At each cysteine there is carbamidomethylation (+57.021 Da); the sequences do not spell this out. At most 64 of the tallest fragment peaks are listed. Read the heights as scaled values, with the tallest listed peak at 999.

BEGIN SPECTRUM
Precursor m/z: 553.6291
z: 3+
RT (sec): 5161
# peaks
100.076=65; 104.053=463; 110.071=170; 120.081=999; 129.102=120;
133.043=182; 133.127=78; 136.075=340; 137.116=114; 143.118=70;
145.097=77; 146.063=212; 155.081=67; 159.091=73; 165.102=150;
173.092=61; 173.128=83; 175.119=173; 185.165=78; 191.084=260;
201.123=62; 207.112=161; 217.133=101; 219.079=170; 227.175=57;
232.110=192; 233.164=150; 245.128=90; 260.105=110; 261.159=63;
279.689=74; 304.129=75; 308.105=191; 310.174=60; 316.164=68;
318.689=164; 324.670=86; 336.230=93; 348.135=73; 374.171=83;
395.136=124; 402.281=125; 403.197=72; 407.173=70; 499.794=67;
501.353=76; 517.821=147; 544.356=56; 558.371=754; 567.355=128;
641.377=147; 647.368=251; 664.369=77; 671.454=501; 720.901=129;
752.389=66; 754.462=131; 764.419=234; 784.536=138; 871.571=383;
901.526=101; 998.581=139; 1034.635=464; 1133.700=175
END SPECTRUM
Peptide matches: {"MSFCVYSILGVVKR": "99%"}
PTMs: only the fixed ones
Molecular formula: C75H123N19O19S2
Theoretical neutral mass: 1657.8684 Da
Source protein: Exportin-5 (XPO5, Q9HAV4)
Protein positions: 721-734
Taxon: Homo sapiens
Measured neutral mass: 1657.865 Da
Ions assigned: 175.12 y1, 402.28 y3, 501.35 y4, 558.37 y5, 279.69 y5^2, 671.45 y6, 336.23 y6^2, 784.54 y7, 871.57 y8, 1034.64 y9, 517.82 y9^2, 1133.70 y10, 567.36 y10^2, 647.37 y11^2, 720.90 y12^2, 764.42 y13^2, 219.08 b2, 348.14 b3-H2O, 191.08 a2, 173.13 internal SI-CO, 201.12 internal SI, 227.18 internal IL, 232.11 internal CV-CO, 260.11 internal CV, 308.11 internal FC, 395.14 internal SFC, 407.17 internal FCV, 104.05 imm(M), 120.08 imm(F), 133.04 imm(C(cam)), 136.08 imm(Y)

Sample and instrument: The sample was prepared from Homo sapiens. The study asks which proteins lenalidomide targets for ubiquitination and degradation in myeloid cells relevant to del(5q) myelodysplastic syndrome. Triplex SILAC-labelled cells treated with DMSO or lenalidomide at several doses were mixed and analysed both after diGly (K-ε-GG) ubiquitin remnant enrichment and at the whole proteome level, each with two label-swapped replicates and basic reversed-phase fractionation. Cleaved with trypsin. Fragmentation type: HCD.